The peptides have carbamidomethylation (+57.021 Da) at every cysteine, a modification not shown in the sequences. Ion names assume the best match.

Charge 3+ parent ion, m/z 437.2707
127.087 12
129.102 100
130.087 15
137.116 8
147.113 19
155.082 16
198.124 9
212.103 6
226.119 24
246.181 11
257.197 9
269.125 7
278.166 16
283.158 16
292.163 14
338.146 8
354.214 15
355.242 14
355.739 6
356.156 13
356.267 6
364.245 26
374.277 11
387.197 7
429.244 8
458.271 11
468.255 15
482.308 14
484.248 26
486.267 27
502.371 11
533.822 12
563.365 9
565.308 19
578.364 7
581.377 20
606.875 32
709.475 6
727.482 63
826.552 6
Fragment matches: 129.102: y1-H2O, 727.482: y6, 606.875: y12^2, 364.245: y6^2, 484.248: b6, 226.119: PQ internal, 581.377: PQKKV internal, 565.308: b7-H2O, 147.113: y1, 283.158: b7-H2O^2, 155.082: b2, 130.087: y1-NH3, 354.214: PQK internal, 482.308: PQKK internal, 292.163: b7^2, 356.156: b5, 127.087: a2, 246.181: y2, 374.277: y3, 502.371: y4, 198.124: PQ-CO internal, 257.197: KK internal, 338.146: b5-H2O, 269.125: b4, 578.364: y11^2, 356.267: y3-H2O, 826.552: y7, 212.103: b3
Peptide call: PGGGSKVPQKKVK
Est. probability: 99%
Not ruled out: none found
PTMs: none
Theoretical neutral mass: 1308.7878 Da
Mass error: +1.9 ppm
Backbone bonds with an ion: 11 of 12
Source protein: Nucleophosmin (NPM1, P06748)
Residues: 145-157
Protein's organism: Homo sapiens
Observed mass: 1308.790 Da

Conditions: The analysed material came from Homo sapiens. Recorded for this sample: strain: MCF-7; material: cell lysate; method: SILAC, Q Exactive; silac pair: MCF-7 vs MCF-7 control. Fragment ions were generated by HCD.